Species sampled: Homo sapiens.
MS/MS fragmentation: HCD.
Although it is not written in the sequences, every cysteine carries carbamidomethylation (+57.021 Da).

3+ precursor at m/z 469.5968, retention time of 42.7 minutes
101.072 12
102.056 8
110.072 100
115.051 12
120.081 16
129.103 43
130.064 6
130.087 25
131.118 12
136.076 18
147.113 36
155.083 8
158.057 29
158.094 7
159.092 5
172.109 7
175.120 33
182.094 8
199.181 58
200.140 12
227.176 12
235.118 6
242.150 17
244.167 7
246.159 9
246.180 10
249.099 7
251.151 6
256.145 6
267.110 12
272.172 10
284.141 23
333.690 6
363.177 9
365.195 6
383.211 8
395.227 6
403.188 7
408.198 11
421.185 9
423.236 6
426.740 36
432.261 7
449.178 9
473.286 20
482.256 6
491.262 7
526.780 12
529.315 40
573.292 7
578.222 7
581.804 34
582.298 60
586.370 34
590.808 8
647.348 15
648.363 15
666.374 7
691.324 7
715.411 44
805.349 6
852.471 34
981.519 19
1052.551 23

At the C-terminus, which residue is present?
Arginine, written R.

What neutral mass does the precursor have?
Mass (neutral) 1405.769 Da, computed as (m/z − 1.00728) × 3.

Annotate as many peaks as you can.
175.120: y(1); 246.159: y(2); 473.286: y(4); 586.370: y(5); 715.411: y(6); 852.471: y(7); 426.740: y(7)^2; 981.519: y(8); 491.262: y(8)^2; 1052.551: y(9); 526.780: y(9)^2; 590.808: y(10)^2; 647.348: y(11)^2; 227.176: b(2); 158.094: y(1)-NH3; 482.256: y(8)-H2O^2; 581.804: y(10)-H2O^2; 582.298: y(10)-NH3^2; 199.181: a(2); 242.150: int. LQ; 249.099: int. EH-H2O; 267.110: int. EH; 101.072: imm Q; 102.056: imm E; 110.072: imm H

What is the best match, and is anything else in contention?
ILQAEHELNLAR (prob. 0.99)

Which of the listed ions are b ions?
b2.

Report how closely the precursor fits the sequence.
Computed m/z 469.5965, giving +0.6 ppm error.

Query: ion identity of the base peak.
What appears at m/z 110.072 is imm H, namely the immonium ion of histidine.